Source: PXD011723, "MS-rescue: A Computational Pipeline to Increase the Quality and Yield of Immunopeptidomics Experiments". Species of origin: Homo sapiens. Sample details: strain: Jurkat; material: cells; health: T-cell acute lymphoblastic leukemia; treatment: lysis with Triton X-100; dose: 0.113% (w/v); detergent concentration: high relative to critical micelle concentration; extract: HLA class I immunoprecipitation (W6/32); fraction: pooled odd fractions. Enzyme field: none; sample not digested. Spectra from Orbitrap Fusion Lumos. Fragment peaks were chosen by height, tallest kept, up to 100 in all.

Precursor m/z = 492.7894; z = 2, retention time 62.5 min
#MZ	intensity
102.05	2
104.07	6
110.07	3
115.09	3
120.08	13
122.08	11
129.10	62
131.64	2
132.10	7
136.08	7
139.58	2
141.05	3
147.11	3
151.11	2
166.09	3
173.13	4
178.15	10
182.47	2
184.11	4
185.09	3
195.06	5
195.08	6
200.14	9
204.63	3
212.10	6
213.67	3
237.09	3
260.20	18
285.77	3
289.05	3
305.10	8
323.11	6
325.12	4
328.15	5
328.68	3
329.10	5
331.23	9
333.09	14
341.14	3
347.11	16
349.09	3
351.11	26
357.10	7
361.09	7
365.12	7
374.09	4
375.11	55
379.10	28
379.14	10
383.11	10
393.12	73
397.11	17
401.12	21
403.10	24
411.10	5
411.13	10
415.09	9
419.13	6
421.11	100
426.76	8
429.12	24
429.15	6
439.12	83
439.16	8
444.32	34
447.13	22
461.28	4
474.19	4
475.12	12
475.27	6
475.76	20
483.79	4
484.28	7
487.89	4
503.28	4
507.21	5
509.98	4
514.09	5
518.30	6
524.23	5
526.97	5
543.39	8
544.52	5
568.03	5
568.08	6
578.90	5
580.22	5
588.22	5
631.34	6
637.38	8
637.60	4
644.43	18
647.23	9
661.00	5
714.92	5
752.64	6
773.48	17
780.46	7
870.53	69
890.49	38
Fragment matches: y1+ at 132.10, y2+ at 260.20, y3+ at 331.23, y4+ at 444.32, y5+ at 543.39, y6+ at 644.43, y7+ at 773.48, y8+ at 870.53, b2+ at 212.10, b3+ at 341.14, y8-H2O++ at 426.76, b2-NH3+ at 195.08, b5-NH3+ at 524.23, a2+ at 184.11, prec-H2O++ at 483.79, prec-NH3++ at 484.28, immonium E at 102.05
Proposed peptide: NPETVLAKL
Reliability: 99%
Mods: none; Formula: C44H77N11O14; Taxon: Homo sapiens; Stretches of unproven order: none